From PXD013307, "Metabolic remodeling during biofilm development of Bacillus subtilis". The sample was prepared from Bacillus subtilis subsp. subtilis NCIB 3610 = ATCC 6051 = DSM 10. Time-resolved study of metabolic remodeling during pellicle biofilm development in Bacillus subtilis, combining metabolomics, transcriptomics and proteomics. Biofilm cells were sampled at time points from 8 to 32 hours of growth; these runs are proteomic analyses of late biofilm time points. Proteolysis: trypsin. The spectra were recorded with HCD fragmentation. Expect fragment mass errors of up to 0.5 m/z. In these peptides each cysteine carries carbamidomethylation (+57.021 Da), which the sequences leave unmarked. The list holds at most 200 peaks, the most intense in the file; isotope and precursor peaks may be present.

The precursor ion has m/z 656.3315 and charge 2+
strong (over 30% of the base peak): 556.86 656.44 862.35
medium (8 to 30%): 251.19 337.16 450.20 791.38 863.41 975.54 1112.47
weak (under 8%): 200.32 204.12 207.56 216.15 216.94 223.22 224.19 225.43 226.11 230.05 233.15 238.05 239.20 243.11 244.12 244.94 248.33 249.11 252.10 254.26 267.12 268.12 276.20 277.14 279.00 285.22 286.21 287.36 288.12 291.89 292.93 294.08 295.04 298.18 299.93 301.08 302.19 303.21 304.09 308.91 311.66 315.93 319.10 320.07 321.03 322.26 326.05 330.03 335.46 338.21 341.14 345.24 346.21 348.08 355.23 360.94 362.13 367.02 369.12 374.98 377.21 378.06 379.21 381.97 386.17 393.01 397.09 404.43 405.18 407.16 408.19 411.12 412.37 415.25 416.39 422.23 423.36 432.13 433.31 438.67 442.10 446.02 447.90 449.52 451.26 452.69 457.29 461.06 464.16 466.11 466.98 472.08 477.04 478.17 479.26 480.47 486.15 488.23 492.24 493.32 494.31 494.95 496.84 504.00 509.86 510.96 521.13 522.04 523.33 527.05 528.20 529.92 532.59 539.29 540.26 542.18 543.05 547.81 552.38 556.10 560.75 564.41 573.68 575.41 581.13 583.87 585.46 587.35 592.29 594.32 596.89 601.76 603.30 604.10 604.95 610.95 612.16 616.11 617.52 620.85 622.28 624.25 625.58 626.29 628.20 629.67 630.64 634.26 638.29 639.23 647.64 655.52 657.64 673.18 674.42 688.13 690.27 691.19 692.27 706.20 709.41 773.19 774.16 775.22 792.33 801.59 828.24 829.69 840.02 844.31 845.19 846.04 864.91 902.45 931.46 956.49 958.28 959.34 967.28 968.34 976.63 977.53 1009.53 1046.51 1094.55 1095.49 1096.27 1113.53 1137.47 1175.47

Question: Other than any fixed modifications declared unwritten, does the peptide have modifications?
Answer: Nope.

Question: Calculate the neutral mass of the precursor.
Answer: That works out to 1310.648 Da: (m/z − 1.00728) × 2.

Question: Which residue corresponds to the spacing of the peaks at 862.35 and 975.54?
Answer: Gap of 113.19 observed, consistent with residue mass 113.08 for leucine or isoleucine (L/I).

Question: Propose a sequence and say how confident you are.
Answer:
* AQHLATSHYQR (prob. 99%)

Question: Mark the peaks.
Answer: 285.22 is y2-H2O, 319.10 is b3-H2O, 337.16 is b3, 422.23 is a4, 450.20 is b4, 451.26 is b4 isotope, 466.11 is y3, 466.98 is y3 isotope, 488.23 is y8++, 521.13 is b5, 522.04 is b5 isotope, 547.81 is y9-H2O++, 556.86 is y9++, 603.30 is y4, 622.28 is b6, 690.27 is y5, 691.19 is y5 isotope, 709.41 is b7, 791.38 is y6, 792.33 is y6 isotope, 844.31 is y7-H2O, 862.35 is y7, 863.41 is y7 isotope, 975.54 is y8, 976.63 is y8 isotope, 1112.47 is y9, 1113.53 is y9 isotope, 1137.47 is b10

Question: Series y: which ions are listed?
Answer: y3, y4, y5, y6, y7, y8 and y9.

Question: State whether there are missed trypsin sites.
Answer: Zero missed sites.

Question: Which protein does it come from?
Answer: Uncharacterized protein YvbT (yvbT, O32254), residues 238 to 248.

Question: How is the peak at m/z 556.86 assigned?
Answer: At m/z 556.86: y9++, corresponding to the last 9 residues (HLATSHYQR), charge 2+.